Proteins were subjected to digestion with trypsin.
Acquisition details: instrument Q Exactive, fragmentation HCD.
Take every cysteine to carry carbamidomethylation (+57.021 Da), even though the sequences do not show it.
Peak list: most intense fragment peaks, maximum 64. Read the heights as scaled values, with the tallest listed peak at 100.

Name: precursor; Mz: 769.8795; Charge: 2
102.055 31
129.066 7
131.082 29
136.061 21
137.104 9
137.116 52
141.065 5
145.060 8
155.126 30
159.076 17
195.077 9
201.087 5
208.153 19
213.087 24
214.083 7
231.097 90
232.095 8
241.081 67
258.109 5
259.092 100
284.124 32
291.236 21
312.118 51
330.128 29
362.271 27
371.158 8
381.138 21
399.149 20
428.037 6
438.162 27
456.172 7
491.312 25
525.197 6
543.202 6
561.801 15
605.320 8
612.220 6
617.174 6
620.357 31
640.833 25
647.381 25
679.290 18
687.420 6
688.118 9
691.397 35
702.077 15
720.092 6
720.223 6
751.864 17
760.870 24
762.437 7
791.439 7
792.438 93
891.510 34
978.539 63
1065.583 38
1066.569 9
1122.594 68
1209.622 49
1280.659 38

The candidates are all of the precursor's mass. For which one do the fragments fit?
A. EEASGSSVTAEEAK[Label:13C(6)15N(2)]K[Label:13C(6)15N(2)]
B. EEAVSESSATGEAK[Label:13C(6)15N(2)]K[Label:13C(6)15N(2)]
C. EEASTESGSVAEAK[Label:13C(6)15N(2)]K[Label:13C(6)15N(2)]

A. Matched b and y ions stand at 18 for A, 10 for B and 12 for C.

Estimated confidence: very high, 99%
Assigned peaks: 259.092 (b2) | 792.438 (y7) | 231.097 (a2) | 1122.594 (y11) | 241.081 (b2-18) | 978.539 (y9) | 137.116 (y1-18) | 312.118 (b3-18) | 1209.622 (y12) | 1065.583 (y10) | 1280.659 (y13) | 691.397 (y6) | 891.510 (y8) | 620.357 (y5) | 102.055 (a1) | 155.126 (y1) | 330.128 (b3) | 131.082 (internal AS-28) | 362.271 (y3) | 491.312 (y4) | 640.833 (y13^2) | 760.870 (precursor-18^2) | 291.236 (y2) | 399.149 (b4-18) | 208.153 (internal AK[Label:13C(6)15N(2)]) | 159.076 (internal AS) | 561.801 (y11^2) | 145.060 (internal SG) | 605.320 (y12^2) | 456.172 (b5-18) | 543.202 (b6-18) | 201.087 (internal EA) | 141.065 (internal AS-18)